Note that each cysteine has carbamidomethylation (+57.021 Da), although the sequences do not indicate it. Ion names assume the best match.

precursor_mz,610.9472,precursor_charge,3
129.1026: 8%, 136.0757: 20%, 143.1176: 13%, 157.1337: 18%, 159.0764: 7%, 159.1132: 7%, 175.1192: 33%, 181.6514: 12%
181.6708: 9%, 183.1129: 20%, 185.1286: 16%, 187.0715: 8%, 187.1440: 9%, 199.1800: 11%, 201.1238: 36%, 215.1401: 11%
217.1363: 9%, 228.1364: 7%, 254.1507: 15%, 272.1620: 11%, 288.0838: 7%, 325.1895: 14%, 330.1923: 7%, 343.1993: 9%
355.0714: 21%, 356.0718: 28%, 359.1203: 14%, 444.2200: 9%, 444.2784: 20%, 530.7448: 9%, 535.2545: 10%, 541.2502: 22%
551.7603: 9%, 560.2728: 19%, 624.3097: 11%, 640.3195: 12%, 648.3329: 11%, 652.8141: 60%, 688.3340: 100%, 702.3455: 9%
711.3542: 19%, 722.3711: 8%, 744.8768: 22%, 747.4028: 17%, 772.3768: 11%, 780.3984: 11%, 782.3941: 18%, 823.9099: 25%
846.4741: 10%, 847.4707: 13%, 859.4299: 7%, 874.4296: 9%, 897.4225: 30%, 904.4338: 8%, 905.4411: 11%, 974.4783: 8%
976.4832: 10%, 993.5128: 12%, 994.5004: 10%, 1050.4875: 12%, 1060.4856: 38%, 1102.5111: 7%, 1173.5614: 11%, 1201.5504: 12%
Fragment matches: 136.0757: imm(Y), 175.1192: y1, 201.1238: a2, 228.1364: int(AVG), 272.1620: a3, 288.0838: int(DGD), 359.1203: int(ADGD), 530.7448: y10^2, 541.2502: y5, 640.3195: y6, 711.3542: y7, 782.3941: y8, 897.4225: y9, 1060.4856: y10, 1173.5614: y11
Sequence: EVADGDALYDAAVGHGDR [very likely]
Chemical formula: C76H115N23O30
Theoretical neutral mass: 1829.8180 Da
Mass error: +1.0 ppm
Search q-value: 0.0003
Protein match: Probable multifunctional mycocerosic acid synthase membrane-associated Mas (mas, I6Y231)
Organism: Mycobacterium tuberculosis

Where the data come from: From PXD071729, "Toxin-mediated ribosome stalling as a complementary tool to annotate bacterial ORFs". The sample was prepared from Mycobacterium tuberculosis H37Rv. Digest: trypsin. Acquired on Orbitrap Eclipse.